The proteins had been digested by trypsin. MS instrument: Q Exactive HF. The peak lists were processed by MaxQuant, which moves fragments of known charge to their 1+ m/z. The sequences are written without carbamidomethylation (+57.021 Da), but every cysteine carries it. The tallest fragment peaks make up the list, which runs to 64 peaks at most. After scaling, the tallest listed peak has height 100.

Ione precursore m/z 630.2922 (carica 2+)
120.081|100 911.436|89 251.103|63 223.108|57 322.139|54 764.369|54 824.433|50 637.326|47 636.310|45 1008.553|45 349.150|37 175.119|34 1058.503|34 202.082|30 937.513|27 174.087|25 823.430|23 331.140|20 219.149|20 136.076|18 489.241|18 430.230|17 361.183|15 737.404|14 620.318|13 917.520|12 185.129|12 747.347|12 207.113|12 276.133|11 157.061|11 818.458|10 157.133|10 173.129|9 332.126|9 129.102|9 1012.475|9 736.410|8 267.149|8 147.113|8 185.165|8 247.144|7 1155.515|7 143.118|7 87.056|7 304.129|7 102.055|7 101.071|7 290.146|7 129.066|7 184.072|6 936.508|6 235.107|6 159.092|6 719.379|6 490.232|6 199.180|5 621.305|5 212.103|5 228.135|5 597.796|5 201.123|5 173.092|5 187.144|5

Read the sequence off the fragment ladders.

In neutral form, the 2+ precursor at m/z 630.2922 has a mass of 1258.570 Da.

y ladder, read from the C-terminal end, beginning with water plus a proton (19.018):
y1 175.119: +156.101 = R
y2 290.146: +115.027 = D
y3 361.183: +71.037 = A
y4 489.241: +128.058 = Q
y5 636.310: +147.069 = F
y6 764.369: +128.059 = Q
y7 911.436: +147.067 = F
y8 1058.503: +147.067 = F
What is left from the last y ion to MH+: 201.07 = a gap (could be N + S, in either order)

Start at 1.007 (a proton) and follow the b series from the N-terminus:
b2 202.082: +201.075 = a gap (could be N + S, in either order)
b3 349.150: +147.068 = F

Combined: <201.075>FFQFQADR. These steps give only the mass of each gap.

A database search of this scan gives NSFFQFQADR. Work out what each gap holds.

201.075 = NS (calculated 201.075)
The whole peptide comes to 1258.573 Da, against 1258.570 measured.

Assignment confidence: 99%
Assignments:
* 87.056 = a1
* 101.071 = immonium Q
* 120.081 = immonium F
* 174.087 = a2
* 175.119 = y1
* 184.072 = b2-H2O
* 202.082 = b2
* 207.113 = internal-SF-CO
* 235.107 = internal-SF
* 276.133 = internal-FQ
* 290.146 = y2
* 331.140 = b3-H2O
* 332.126 = b3-NH3
* 349.150 = b3
* 361.183 = y3
* 489.241 = y4
* 636.310 = y5
* 747.347 = y6-NH3
* 764.369 = y6
* 911.436 = y7
* 1058.503 = y8